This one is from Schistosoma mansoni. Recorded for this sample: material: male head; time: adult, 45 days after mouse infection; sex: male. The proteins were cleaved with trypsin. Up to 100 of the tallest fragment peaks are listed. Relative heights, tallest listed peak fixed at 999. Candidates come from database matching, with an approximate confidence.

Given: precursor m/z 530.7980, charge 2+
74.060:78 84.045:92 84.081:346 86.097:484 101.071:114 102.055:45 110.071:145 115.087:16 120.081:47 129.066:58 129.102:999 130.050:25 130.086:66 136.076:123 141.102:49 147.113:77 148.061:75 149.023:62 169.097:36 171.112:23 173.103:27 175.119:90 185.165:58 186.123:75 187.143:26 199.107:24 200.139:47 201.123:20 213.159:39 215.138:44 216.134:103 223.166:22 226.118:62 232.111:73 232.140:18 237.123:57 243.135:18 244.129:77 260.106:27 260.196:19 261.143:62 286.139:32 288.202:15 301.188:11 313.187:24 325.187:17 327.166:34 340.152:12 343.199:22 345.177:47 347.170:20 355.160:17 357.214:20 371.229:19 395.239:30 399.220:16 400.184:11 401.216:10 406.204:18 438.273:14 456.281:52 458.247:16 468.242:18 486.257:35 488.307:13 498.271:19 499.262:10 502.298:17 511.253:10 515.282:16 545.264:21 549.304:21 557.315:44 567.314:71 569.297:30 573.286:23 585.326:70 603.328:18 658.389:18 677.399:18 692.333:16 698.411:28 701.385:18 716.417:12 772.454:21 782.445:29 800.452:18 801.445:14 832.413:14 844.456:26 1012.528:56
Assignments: Imm-E-H2O at 84.045, Imm-K-NH3 at 84.081, Imm-L/I at 86.097, Imm-E at 102.055, y1-H2O at 130.050, y1 at 148.061, b2-NH3 at 199.107, b2 at 216.134, y2-H2O at 243.135, y2 at 261.143, b3-H2O at 327.166, DKV internal at 343.199, b3 at 345.177, LDK internal at 357.214, KEL internal at 371.229, LDKV internal at 456.281, KELD internal at 486.257, y4 at 488.307, b5 at 573.286, y5-H2O at 585.326, y5 at 603.328, y6-H2O at 698.411, b6 at 701.385, y6 at 716.417, a7 at 772.454, b7-H2O at 782.445, b7 at 800.452
Possible sequences:
  SKELDKVLE (firm)
Molecular formula: C46H81N11O17 | Calculated monoisotopic mass: 1059.5812 Da | Precursor mass error: +0.2 ppm | Cleavages seen: 7 of 8 | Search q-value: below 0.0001 | Organism: Schistosoma mansoni | Observed mass: 1059.581 Da | Order taken from the database: S1-K2